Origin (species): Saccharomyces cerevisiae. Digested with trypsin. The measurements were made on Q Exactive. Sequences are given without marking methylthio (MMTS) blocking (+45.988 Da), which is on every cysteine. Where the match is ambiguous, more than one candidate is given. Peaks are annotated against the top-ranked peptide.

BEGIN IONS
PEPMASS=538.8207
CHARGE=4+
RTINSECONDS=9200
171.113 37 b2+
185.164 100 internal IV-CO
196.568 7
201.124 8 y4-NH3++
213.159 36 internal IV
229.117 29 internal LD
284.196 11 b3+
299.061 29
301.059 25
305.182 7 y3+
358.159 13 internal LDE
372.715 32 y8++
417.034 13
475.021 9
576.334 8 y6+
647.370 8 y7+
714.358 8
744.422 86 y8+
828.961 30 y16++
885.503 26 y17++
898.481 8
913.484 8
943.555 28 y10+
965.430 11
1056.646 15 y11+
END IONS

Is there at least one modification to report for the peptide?
No, there is none to report.

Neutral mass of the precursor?
2151.254 Da, the result of (m/z minus 1.00728) times 4.

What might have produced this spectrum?
GIIVLDEIDKLAKPAASIGTK (firm, 99%)

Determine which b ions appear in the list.
b2 and b3.

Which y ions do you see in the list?
y3, y6, y7, y8, y10, y11, y16 and y17.

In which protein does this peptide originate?
ATP-dependent clpX-like chaperone, mitochondrial (MCX1, P38323), residues 200 to 220.

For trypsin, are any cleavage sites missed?
The enzyme failed to cut after K10, giving a count of 1.